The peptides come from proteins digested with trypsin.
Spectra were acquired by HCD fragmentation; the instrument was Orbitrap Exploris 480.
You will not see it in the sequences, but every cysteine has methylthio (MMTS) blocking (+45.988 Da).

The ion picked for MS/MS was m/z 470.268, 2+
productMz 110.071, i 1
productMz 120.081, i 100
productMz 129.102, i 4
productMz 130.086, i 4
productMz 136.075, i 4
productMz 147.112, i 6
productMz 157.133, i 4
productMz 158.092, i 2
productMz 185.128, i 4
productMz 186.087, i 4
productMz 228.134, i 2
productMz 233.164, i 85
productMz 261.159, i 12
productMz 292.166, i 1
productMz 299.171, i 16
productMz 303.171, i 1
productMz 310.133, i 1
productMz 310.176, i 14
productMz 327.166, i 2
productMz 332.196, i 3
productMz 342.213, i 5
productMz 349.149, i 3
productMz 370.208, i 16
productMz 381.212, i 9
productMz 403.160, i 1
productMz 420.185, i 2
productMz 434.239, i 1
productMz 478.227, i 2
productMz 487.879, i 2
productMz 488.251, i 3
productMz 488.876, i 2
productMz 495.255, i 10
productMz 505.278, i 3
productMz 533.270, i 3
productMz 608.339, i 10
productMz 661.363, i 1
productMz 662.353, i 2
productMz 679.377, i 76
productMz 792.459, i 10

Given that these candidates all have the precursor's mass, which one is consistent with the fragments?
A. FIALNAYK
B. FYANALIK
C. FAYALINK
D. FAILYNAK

Choice A, FIALNAYK. The matched b and y ions number 9 for A, 2 for B, 4 for C and 5 for D.

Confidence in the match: 0.99
Assignments: 120.081 imm F, 129.102 y1-H2O, 130.086 y1-NH3, 136.075 imm Y, 147.112 y1, 157.133 IA-CO internal, 158.092 NA-CO internal, 185.128 IA internal, 186.087 NA internal, 228.134 LN internal, 233.164 a2, 261.159 b2, 292.166 y2-H2O, 299.171 ALN internal, 310.176 y2, 332.196 b3, 349.149 NAY internal, 370.208 ALNA internal, 381.212 y3, 478.227 y4-NH3, 495.255 y4, 608.339 y5, 662.353 y6-NH3, 679.377 y6, 792.459 y7